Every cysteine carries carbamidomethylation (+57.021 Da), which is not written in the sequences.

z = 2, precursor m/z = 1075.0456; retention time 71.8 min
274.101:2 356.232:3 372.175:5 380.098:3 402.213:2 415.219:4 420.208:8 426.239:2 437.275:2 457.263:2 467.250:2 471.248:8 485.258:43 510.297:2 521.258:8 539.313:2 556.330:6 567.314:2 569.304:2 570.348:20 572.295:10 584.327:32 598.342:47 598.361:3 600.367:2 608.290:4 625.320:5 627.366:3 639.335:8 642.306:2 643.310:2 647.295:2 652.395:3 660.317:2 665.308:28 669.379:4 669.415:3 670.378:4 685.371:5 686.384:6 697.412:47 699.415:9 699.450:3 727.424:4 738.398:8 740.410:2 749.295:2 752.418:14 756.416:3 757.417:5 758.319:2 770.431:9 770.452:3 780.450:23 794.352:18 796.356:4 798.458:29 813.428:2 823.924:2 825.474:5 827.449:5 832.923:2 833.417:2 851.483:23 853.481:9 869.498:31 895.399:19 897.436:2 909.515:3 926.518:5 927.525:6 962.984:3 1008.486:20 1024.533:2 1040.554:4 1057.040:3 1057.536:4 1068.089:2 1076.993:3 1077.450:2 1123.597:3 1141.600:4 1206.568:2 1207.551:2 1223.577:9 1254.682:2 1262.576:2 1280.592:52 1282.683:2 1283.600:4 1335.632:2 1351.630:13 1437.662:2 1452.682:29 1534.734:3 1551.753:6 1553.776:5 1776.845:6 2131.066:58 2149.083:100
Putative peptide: ILEEIVTAGNTLTEGSTGTDK
How sure: 0.99
Modifications: none | Calculated monoisotopic mass: 2148.0798 Da | Error: -1.5 ppm | Matched intensity: 66% | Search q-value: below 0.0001
Peak labels:
  2149.083 precursor+
  1280.592 y13+
  697.412 b6+
  598.342 b5+
  485.258 b4+
  869.498 b8+
  798.458 b7+
  1452.682 y15+
  665.308 y7+
  851.483 b8-H2O+
  780.450 b7-H2O+
  570.348 a5+
  1008.486 y10+
  895.399 y9+
  794.352 y8+
  1351.630 y14+
  1223.577 y12+
  521.258 y5+
  420.208 y4+
  1551.753 y16+
  1776.845 y18-NH3+
  927.525 b9+ M+1
  926.518 b9+
  372.175 int(LEE)
  1141.600 b11+
  1040.554 b10+
  608.290 y6+
  669.415 a6+
  1534.734 y16-NH3+
  1123.597 b11-H2O+
  457.263 a4+
  833.417 y17++ M+1
  274.101 int(EGS)
  647.295 y7-H2O+
  1262.576 y13-H2O+
  832.923 y17++
  467.250 b4-H2O+
  897.436 y18++
  1254.682 b12+
  823.924 y17-H2O++

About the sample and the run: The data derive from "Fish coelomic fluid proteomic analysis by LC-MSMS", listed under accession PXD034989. Proteins were cut into peptides with trypsin. Mass spectrometer used: timsTOF Pro.